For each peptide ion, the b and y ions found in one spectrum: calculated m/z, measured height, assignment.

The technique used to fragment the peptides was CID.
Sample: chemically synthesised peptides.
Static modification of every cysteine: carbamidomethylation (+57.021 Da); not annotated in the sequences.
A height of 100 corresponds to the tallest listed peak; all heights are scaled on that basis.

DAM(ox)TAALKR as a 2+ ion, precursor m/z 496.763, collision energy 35
175.119	12	y1
187.071	4	b2
303.214	13	y2
330.214	4	y6++
334.107	14	b3
403.731	55	y7++
416.298	16	y3
435.154	9	b4
439.250	74	y8++
487.335	100	y4
506.192	3	b5
558.372	31	y5
577.229	6	b6
659.420	48	y6
690.313	5	b7
806.455	5	y7
818.408	1	b8

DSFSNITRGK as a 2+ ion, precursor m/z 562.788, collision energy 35
203.066	3	b2
204.134	6	y2
287.687	1	y5++
344.709	2	y6++
350.135	6	b3
360.235	13	y3
388.225	18	y7++
437.167	8	b4
461.283	100	y4
489.736	3	b9++
505.275	100	y9++
551.210	4	b5
574.367	23	y5
664.294	10	b6
688.410	37	y6
765.341	5	b7
775.442	60	y7
921.442	16	b8
922.510	14	y8
978.464	7	b9

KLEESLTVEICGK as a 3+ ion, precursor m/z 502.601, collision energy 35
147.113	5	y1
186.118	1	b3++
204.134	8	y2
239.128	4	y4++
242.186	8	b2
294.155	1	b5++
303.649	8	y5++
350.697	7	b6++
353.184	52	y6++
364.165	27	y3
371.229	8	b3
401.221	41	b7++
403.707	47	y7++
450.755	23	b8++
460.250	14	y8++
477.249	62	y4
515.277	26	b9++
568.287	4	y10++
571.819	11	b10++
587.304	18	b5
606.292	100	y5
632.808	7	y11++
651.834	5	b11++
680.345	12	b12++
689.350	7	y12++
700.388	36	b6
705.360	37	y6
801.435	33	b7
806.408	12	y7
900.504	11	b8
1029.546	4	b9

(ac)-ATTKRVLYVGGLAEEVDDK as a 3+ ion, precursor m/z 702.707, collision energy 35
215.103	1	b2
262.140	18	y2
303.142	3	y5++
316.150	1	b3
350.211	3	b6++
377.167	10	y3
406.753	3	b7++
459.724	3	y8++
476.235	14	y4
488.285	4	b8++
516.746	3	y10++
537.819	13	b9++
566.330	5	b10++
594.840	10	b11++
600.346	9	b5
605.278	19	y5
647.812	2	y12++
651.382	13	b12++
686.901	5	b13++
734.320	34	y6
751.422	13	b14++
753.888	1	y14++
805.357	76	y7
812.499	16	b7
815.944	24	b15++
831.938	7	y15++
865.478	7	b16++
895.986	11	y16++
918.441	14	y8
922.991	83	b17++
946.510	10	y17++
975.562	47	b8
980.505	32	b18++
997.034	3	y18++
1032.484	100	y10
1074.631	12	b9
1131.652	23	b10
1188.674	4	b11
1294.616	9	y12
1301.758	2	b12

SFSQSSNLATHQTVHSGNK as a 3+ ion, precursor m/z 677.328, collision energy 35
235.108	5	b2
322.140	2	b3
405.209	1	y4
537.230	1	b5
542.268	2	y5
554.778	3	y10++
590.297	7	y11++
641.337	3	y6
644.799	2	b12++
646.839	2	y12++
703.860	5	y13++
738.305	2	b7
742.384	1	y7
747.376	16	y14++
790.892	41	y15++
851.389	1	b8
854.922	20	y16++
898.438	100	y17++